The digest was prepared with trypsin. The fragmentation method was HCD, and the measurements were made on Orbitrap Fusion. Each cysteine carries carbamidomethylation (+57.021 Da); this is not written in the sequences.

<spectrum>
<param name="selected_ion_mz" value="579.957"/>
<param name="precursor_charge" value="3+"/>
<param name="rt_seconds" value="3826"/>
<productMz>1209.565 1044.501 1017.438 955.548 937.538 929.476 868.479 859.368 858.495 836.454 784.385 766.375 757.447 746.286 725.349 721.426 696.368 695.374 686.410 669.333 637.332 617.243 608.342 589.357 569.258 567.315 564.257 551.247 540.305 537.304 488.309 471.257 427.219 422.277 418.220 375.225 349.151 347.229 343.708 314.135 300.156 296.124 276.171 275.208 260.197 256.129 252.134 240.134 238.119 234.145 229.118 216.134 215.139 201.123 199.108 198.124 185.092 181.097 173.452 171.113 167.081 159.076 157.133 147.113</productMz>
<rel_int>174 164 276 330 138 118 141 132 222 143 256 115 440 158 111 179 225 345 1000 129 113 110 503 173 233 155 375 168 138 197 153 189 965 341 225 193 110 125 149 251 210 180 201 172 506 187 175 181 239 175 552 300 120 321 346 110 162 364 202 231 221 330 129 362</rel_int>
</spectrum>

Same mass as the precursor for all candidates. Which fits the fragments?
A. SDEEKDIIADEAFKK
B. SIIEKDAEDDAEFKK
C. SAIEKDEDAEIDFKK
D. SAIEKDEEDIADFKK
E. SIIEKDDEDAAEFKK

Candidate D. Number of matched b and y ions: 3 for A, 4 for B, 7 for C, 11 for D and 4 for E.

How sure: very strong, 99%
Annotation:
147.113: y1 +K
275.208: y2 +K
422.277: y3 +F
537.304: y4 +D
608.342: y5 +A
721.426: y6 +I
836.454: y7 +D
1209.565: y10 +DEE
669.333: y11²⁺ +K
159.076: b2 +SA
1017.438: b9